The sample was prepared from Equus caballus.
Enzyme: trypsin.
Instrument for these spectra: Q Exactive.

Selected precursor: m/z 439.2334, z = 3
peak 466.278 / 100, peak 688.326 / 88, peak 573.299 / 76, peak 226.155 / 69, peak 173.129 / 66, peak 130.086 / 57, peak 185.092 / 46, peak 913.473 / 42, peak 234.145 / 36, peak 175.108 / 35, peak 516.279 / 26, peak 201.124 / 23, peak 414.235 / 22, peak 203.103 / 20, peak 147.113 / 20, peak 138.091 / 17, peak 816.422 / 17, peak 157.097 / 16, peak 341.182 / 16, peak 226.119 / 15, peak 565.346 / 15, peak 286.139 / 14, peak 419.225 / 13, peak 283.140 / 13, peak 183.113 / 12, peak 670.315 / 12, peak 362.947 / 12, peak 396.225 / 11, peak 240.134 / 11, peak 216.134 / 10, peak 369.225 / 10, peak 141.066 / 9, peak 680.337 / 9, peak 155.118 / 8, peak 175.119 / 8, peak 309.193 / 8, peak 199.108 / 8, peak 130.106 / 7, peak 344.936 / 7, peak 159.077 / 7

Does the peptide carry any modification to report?
Yes, modified as follows: deamidation on N7.

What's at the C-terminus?
K (lysine).

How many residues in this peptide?
It has 13 residues.

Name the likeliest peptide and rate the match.
VTTTPKN[Deamidated]GPGQSK - 99%

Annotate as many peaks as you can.
688.326 is y7+, 573.299 is y6+, 226.155 is int. PK, 173.129 is a2+, 130.086 is y1-NH3+, 185.092 is int. TT-H2O, 913.473 is y9+, 234.145 is y2+, 175.108 is int. TT-CO, 516.279 is y5+, 201.124 is b2+, 203.103 is int. TT, 147.113 is y1+, 816.422 is y8+, 341.182 is int. PKN[Deamidated], 419.225 is y4+, 283.140 is int. PGQ, 183.113 is b2-H2O+, 670.315 is y7-H2O+, 216.134 is y2-H2O+, 199.108 is int. TP

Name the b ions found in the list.
b2.

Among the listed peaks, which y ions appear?
y1, y2, y4, y5, y6, y7, y8 and y9.